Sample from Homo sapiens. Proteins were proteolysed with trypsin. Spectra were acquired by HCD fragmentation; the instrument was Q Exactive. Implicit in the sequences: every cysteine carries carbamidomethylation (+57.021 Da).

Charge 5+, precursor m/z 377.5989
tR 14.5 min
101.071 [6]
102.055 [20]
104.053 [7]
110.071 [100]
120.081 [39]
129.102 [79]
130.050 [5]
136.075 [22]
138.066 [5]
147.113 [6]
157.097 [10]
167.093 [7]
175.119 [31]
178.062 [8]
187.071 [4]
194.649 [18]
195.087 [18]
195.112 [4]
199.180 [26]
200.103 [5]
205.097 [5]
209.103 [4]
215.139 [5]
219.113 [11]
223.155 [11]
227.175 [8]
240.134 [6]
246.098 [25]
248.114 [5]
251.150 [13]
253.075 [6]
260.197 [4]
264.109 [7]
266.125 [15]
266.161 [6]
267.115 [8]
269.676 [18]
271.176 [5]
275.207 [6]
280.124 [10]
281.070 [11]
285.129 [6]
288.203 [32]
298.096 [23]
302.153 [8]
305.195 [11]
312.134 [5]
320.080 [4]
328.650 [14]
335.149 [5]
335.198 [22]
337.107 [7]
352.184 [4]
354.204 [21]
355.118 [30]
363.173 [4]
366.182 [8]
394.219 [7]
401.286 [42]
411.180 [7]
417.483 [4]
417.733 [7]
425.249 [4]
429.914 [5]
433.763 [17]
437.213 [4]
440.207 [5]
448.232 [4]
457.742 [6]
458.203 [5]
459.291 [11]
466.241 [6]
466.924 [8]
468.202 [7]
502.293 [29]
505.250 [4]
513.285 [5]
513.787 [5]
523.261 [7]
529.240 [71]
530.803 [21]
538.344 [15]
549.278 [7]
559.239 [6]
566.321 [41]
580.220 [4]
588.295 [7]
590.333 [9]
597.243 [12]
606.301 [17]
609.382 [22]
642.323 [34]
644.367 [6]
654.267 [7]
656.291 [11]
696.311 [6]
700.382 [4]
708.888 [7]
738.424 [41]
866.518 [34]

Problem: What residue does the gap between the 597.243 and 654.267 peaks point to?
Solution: Observed 57.024, residue mass 57.021, matched to glycine (G).

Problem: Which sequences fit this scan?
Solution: GCHLEGVAGHKEAHILR (0.99)

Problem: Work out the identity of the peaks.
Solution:
ion	m/z
imm E	102.055
imm H	110.071
internal GV-28	129.102
internal GV	157.097
internal GH-28	167.093
y1	175.119
b3(2+)	178.062
internal EG	187.071
internal GH	195.087
internal IL-28	199.180
internal AH	209.103
internal HL-28	223.155
internal IL	227.175
internal HL	251.150
internal AGH	266.125
internal HK	266.161
y4(2+)	269.676
y2-17	271.176
y2	288.203
internal CH	298.096
y5(2+)	305.195
y8(3+)	335.198
b3-18	337.107
y9(3+)	354.204
b3	355.118
internal AGHK	394.219
y3	401.286
internal CHL	411.180
y7-17(2+)	425.249
y12(3+)	429.914
y7(2+)	433.763
internal HLEG	437.213
a4	440.207
internal HKEA	466.241
b4	468.202
y8(2+)	502.293
y9(2+)	530.803
y4	538.344
y10(2+)	566.321
b5	597.243
y5	609.382
y12(2+)	644.367
b6	654.267
y13(2+)	708.888
y6	738.424
y7	866.518

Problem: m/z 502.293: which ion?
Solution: That's y8(2+) at m/z 502.293, in other words the last 8 residues (HKEAHILR), charge 2+.